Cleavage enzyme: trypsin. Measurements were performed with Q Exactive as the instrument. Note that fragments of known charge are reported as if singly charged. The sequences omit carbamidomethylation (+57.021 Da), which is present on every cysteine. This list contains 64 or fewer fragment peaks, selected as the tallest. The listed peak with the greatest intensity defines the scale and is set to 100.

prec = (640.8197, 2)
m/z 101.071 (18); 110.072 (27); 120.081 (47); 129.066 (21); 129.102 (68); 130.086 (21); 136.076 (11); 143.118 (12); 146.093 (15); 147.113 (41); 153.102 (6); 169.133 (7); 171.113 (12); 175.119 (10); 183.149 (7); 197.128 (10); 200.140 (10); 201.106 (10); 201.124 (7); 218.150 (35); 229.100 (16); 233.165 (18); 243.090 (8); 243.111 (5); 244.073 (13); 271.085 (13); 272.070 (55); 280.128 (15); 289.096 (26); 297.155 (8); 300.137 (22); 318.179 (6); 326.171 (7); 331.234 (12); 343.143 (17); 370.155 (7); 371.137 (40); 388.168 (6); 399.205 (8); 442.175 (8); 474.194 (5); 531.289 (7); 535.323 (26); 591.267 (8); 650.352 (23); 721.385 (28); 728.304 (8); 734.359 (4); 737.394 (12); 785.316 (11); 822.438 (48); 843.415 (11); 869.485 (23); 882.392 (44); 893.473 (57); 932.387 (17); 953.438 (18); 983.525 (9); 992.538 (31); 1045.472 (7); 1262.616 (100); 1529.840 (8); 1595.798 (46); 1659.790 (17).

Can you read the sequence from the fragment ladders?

The precursor appears at m/z 640.8197 with charge 2+; its neutral mass is 1279.625 Da.

The y ions, taken from the C-terminus, build up from water plus a proton (19.018):
y1 147.113: +128.095 = K
y2 218.150: +71.037 = A
y3 331.234: +113.084 = L/I
y5 535.323: +204.089 = a gap consistent with F + G
y6 650.352: +115.029 = D
y7 721.385: +71.033 = A
y8 822.438: +101.053 = T
y9 893.473: +71.035 = A
y10 992.538: +99.065 = V
Between the last y ion and the whole peptide (MH+): 288.09 = a gap consistent with C(+57.02) + Q

Reading the b ions from the N-terminus, with a proton (1.007) as the start:
b2 289.096: +288.089 = a gap consistent with C(+57.02) + Q
b3 388.168: +99.072 = V

Together the steps give [gap 288.089]VATAD[gap 204.089]LAK, with each open stretch written as its mass. Read L as L or I.

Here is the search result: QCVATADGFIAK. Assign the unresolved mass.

QC[Carbamidomethyl] weighs 288.089, for the gap of 288.089.
GF weighs 204.090, for the gap of 204.089.
Total: 1279.623 Da calculated, 1279.625 Da from the precursor.

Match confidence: high
Fragment matches:
- 129.102: y1-H2O
- 893.473: y9
- 272.070: b2-NH3
- 822.438: y8
- 120.081: Imm-F
- 147.113: y1
- 371.137: b3-NH3
- 218.150: y2
- 992.538: y10
- 721.385: y7
- 535.323: y5
- 289.096: b2
- 650.352: y6
- 130.086: y1-NH3
- 101.071: a1
- 932.387: b9-H2O
- 271.085: b2-H2O
- 143.118: int(VA-CO)
- 171.113: int(VA)
- 331.234: y3
- 200.140: y2-H2O
- 728.304: b7-H2O
- 442.175: b4-NH3
- 1045.472: b10-H2O
- 370.155: b3-H2O
- 201.124: y2-NH3
- 388.168: b3
- 318.179: int(GFI)